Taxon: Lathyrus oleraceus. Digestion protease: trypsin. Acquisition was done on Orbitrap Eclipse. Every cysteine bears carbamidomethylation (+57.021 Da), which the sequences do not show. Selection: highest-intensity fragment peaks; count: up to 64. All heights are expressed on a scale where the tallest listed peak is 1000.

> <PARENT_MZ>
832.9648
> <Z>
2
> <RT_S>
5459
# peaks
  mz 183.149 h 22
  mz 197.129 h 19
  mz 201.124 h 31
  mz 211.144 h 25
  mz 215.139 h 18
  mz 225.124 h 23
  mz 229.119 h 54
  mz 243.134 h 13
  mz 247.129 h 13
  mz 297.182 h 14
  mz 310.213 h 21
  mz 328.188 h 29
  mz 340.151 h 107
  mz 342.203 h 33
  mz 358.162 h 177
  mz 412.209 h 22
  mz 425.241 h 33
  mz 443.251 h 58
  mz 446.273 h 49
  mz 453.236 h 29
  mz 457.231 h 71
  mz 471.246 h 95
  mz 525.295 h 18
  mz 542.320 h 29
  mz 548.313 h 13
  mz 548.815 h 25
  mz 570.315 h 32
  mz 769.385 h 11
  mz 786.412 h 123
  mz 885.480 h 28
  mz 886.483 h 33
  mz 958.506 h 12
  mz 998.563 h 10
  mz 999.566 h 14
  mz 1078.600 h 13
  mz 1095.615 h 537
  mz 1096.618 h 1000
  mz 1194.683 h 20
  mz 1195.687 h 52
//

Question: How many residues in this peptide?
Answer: Residue count: 15.

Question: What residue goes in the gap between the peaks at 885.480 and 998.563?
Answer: The spacing of 113.083 matches leucine or isoleucine (L/I), whose residue mass is 113.084.

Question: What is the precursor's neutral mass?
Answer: Using (m/z − 1.00728) × 2, the mass is 1663.915 Da.

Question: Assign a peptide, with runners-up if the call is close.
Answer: ELDLVPIVPQDSIAR
Posterior probability: 0.99

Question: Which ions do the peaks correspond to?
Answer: 183.149 internal PI-CO | 197.129 internal VP | 201.124 internal SI | 211.144 internal PI | 215.139 a2 | 225.124 b2-H2O | 229.119 internal LD | 243.134 b2 | 310.213 internal LVP | 328.188 internal DLV | 340.151 b3-H2O | 342.203 internal LDL | 358.162 b3 | 425.241 internal DLVP | 443.251 a4 | 446.273 y4 | 453.236 b4-H2O | 471.246 b4 | 542.320 a5 | 548.313 y10 2+ | 570.315 b5 | 769.385 y7-NH3 | 786.412 y7 | 885.480 y8 | 998.563 y9 | 1078.600 y10-NH3 | 1095.615 y10 | 1194.683 y11

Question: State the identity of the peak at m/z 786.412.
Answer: The peak at m/z 786.412 is y7: the last 7 residues (PQDSIAR), charge 1+.

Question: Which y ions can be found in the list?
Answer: y4, y7, y8, y9, y10 and y11.